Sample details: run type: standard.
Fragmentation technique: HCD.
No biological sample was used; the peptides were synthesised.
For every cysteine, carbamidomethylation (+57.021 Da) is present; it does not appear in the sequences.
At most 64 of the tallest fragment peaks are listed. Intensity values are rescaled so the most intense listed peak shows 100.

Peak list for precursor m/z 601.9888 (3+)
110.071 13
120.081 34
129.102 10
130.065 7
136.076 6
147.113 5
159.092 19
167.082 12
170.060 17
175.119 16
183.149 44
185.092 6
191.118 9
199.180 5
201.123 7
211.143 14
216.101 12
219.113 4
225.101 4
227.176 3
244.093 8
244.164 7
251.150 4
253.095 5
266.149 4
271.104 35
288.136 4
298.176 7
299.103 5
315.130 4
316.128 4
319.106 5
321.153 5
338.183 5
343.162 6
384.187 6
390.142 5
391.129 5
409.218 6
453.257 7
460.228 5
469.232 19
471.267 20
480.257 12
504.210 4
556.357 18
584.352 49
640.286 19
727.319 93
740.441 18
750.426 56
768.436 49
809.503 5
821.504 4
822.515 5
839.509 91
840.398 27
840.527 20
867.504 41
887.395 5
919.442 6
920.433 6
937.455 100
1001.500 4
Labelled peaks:
mz,ion
175.119,y1 +R
338.183,y2 +Y
409.218,y3 +A
480.257,y4 +A
640.286,y5 +C
727.319,y6 +S
840.398,y7 +L
937.455,y8 +P
469.232,y8++
471.267,b4
584.352,b5 +L
768.436,b7 +PS
867.504,b8 +V
321.153,y2-NH3
919.442,y8-H2O
920.433,y8-NH3
460.228,y8-H2O++
120.081,b2-NH3++
453.257,b4-H2O
750.426,b7-H2O
556.357,a5
740.441,a7
839.509,a8
167.082,int(PS-H2O)
183.149,int(LP-CO)
185.092,int(PS)
201.123,int(SL)
211.143,int(LP)
298.176,int(SLP)
319.106,int(SCA)
390.142,int(SCAA)
136.076,imm Y
First choice: RVQSLPSVPLSCAAYR
Estimated confidence: almost certain
Next best: none
PTMs: only the fixed ones
Molecular formula: C78H130N24O23S
Precursor error: -0.9 ppm
Matched intensity: 76%
Bond coverage: 11 of 15
Precursor neutral mass: 1802.945 Da
Residues the ladder does not order: R1-S4, P6-S7